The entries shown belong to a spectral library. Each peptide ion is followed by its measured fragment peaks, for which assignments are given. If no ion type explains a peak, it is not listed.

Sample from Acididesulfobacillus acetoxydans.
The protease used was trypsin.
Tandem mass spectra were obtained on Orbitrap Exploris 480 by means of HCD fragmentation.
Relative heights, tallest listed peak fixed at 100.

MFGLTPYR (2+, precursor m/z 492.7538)
mass 706.391 ab 100.0 annotation y6
mass 251.122 ab 43.2 annotation a2
mass 175.120 ab 35.3 annotation y1
mass 120.081 ab 34.0 annotation imm. F
mass 853.460 ab 29.6 annotation y7
mass 536.283 ab 20.0 annotation y4
mass 104.054 ab 19.2 annotation imm. M
mass 649.367 ab 12.8 annotation y5
mass 215.139 ab 10.9 annotation LT internal
mass 136.077 ab 10.4 annotation imm. Y
mass 279.118 ab 7.7 annotation b2
mass 435.233 ab 7.2 annotation y3
mass 157.110 ab 6.4 annotation y1-H2O
Estimated probability: 0.99